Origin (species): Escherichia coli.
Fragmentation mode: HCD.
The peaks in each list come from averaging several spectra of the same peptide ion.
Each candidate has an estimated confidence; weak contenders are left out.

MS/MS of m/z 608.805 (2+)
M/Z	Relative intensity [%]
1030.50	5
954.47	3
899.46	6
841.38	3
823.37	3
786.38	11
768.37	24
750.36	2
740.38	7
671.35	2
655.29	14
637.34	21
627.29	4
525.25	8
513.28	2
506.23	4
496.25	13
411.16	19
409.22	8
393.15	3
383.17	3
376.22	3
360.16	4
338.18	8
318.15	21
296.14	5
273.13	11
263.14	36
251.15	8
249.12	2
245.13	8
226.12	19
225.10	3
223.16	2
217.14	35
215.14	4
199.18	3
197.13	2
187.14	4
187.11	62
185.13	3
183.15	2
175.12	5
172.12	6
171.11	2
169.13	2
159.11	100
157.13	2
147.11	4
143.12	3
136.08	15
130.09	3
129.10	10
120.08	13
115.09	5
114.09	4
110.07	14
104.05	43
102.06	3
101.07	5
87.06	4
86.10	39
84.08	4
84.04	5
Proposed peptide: SVMIDASHLPF (0.99)
Calculated mass: 1215.5958 Da
Share of listed intensity explained: 65%
Backbone bonds with an ion: 7 of 10
Source protein: D-tagatose-1,6-bisphosphate aldolase subunit GatY (gatY, P0C8J6)
Species: Escherichia coli
Order not shown by the fragments: S1-V2, A6-S7, P10-F11
Peak identities: 86.10 L/I immonium, 104.05 M immonium, 110.07 H immonium, 120.08 F immonium, 159.11 a2, 187.11 b2, 223.16 int HL-CO, 225.10 int SH, 245.13 y2-H2O, 251.15 int HL, 263.14 y2, 296.14 int ASH, 318.15 b3, 338.18 int SHL, 360.16 int MID, 376.22 y3, 409.22 int ASHL, 411.16 int DASH, 513.28 y4, 671.35 y6, 768.37 y7-H2O, 786.38 y7, 823.37 b8-H2O, 841.38 b8, 899.46 y8, 954.47 b9, 1030.50 y9